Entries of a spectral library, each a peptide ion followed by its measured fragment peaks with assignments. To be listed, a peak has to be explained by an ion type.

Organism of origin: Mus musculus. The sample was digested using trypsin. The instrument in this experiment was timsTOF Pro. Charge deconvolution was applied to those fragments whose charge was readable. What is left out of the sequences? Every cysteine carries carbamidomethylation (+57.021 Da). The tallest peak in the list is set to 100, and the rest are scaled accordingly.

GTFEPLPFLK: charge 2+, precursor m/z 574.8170
211.142 1.10 <internal PL>
260.196 1.02 <y2>
277.116 4.89 <internal FE>
288.132 10.82 <b3-H2O>
306.143 2.35 <b3>
358.210 5.70 <internal LPF>
407.194 1.59 <a4>
407.264 1.72 <y3>
417.176 1.98 <b4-H2O>
435.186 2.06 <b4>
455.262 3.46 <internal PLPF>
504.315 36.04 <y4>
617.399 6.74 <y5>
714.451 100.00 <y6>
825.487 8.31 <y7-H2O>
826.478 3.29 <y7-NH3>
843.496 18.65 <y7>
990.568 10.97 <y8>
1074.593 2.51 <y9-NH3>
How sure: very strong, 99%

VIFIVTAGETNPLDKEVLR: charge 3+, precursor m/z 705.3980
213.158 25.00 <b2>
360.226 33.37 <b3>
516.312 23.91 <y4>
644.397 28.54 <y5>
657.357 15.64 <y11^2>
721.372 16.20 <y13^2>
812.937 17.31 <y15-NH3^2>
821.432 17.48 <y15^2>
872.507 17.30 <y7>
943.005 16.93 <y17-NH3^2>
969.577 18.85 <y8>
1008.058 29.59 <y18^2>
1013.582 46.14 <b10-H2O>
1184.661 35.01 <y10>
1370.730 28.30 <y12>
1524.798 42.41 <y14-H2O>
1542.816 100.00 <y14>
1902.031 76.46 <y17>
How sure: very strong, 99%